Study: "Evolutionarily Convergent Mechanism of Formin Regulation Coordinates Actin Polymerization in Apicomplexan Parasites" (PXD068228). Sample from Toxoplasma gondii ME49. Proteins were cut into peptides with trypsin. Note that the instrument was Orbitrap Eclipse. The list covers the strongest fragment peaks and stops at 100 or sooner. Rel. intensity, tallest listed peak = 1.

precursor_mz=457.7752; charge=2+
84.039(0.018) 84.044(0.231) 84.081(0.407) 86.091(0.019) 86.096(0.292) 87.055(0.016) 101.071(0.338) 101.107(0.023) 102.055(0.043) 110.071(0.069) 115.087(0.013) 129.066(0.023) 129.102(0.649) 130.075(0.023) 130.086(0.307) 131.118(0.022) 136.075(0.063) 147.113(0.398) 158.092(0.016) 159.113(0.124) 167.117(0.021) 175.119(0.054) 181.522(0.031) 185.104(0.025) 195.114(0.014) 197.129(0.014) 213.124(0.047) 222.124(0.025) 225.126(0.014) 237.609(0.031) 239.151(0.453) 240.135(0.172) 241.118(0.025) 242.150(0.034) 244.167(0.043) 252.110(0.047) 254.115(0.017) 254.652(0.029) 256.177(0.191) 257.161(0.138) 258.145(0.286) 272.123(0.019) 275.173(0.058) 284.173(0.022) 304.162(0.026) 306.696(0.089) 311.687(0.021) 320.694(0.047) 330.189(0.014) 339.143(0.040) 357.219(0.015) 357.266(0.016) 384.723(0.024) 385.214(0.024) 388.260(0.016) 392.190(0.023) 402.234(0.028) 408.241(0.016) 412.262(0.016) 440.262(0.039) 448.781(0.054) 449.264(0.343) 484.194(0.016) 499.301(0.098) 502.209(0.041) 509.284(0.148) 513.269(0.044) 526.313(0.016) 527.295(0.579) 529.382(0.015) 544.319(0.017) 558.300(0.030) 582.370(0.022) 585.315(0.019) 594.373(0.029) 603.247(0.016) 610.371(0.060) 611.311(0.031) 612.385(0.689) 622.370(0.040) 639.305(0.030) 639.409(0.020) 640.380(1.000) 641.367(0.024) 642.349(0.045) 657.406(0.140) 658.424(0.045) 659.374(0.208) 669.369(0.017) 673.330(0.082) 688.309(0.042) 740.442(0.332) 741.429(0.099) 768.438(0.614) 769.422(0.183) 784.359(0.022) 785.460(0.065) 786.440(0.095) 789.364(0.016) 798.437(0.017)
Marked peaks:
640.380 → b6+
612.385 → a6+
129.102 → y1-H2O+
768.438 → b7+
527.295 → b5+
239.151 → b2-NH3+
84.081 → imm. K-NH3
147.113 → y1+
449.264 → parent-NH3++
101.071 → imm. Q
740.442 → a7+
130.086 → y1-NH3+
86.096 → imm. L/I
258.145 → y2-NH3+
84.044 → imm. Q-NH3
659.374 → y6+
256.177 → b2+
509.284 → b5-H2O+
257.161 → y2-H2O+
499.301 → a5+
275.173 → y2+
320.694 → b6++
642.349 → y6-NH3+
513.269 → int. PSSLQ
622.370 → b6-H2O+
440.262 → b4+
242.150 → int. LQ
384.723 → b7++
641.367 → y6-H2O+
101.107 → imm. K
311.687 → b6-H2O++
272.123 → int. PSS
254.115 → int. PSS-H2O
388.260 → y3+
408.241 → y7++
330.189 → y6++
Leading candidate: VRPSSLQK - confident, 99%
Monoisotopic mass: 913.5345 Da; Precursor error: +1.5 ppm; Matched intensity: 76%; Protein: Bacterial surface antigen (D15) domain-containing protein (TGME49_205570, A0A125YGM2); Residues: 50-57; Measured neutral mass: 913.536 Da; Order not shown by the fragments: P3-S4